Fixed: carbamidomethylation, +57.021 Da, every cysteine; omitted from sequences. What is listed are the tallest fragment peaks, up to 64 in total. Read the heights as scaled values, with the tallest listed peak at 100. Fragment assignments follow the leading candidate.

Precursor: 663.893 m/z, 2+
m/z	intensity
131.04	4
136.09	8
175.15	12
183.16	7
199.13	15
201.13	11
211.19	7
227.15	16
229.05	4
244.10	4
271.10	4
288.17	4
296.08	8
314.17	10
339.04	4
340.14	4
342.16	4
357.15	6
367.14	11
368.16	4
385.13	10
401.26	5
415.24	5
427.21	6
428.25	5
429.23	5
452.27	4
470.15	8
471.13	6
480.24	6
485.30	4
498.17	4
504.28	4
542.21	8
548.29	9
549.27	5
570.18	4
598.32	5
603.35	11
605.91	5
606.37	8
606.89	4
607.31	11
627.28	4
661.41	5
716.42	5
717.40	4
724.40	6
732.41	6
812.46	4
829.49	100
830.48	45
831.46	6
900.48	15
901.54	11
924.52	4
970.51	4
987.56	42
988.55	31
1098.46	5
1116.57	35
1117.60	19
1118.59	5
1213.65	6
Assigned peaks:
175.15  y1
183.16  a2
211.19  b2
271.10  y2-17
288.17  y2
340.14  b3
367.14  y6^2
401.26  y3
415.24  y7^2
427.21  b4
470.15  a5
480.24  b5-18
498.17  b5
548.29  y4
607.31  y11^2
661.41  y5
732.41  y6
812.46  y7-17
829.49  y7
830.48  y7 iso1
900.48  y8
901.54  y8 iso1
970.51  y9-17
987.56  y9
988.55  y9 iso1
1116.57  y10
1117.60  y10 iso1
1213.65  y11
Likeliest peptide: LPESAPAIFILR
P(correct): 99%
Modified residues: none
Elemental formula: C63H103N15O16
Calculated mass: 1325.7707 Da
Matched intensity: 65%
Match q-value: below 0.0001
Source protein: Uncharacterized AAA domain-containing protein ycf46 (Tery_4713, Q10VP8)
Neutral mass: 1325.771 Da
Order not fixed by the main ion series: none

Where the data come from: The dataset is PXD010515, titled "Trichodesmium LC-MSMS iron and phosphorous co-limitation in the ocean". Sample from Trichodesmium erythraeum IMS101. Enzyme used for proteolysis: trypsin. The mass spectrometer was Orbitrap Fusion. The fragment scans are low resolution (about ±0.5 m/z).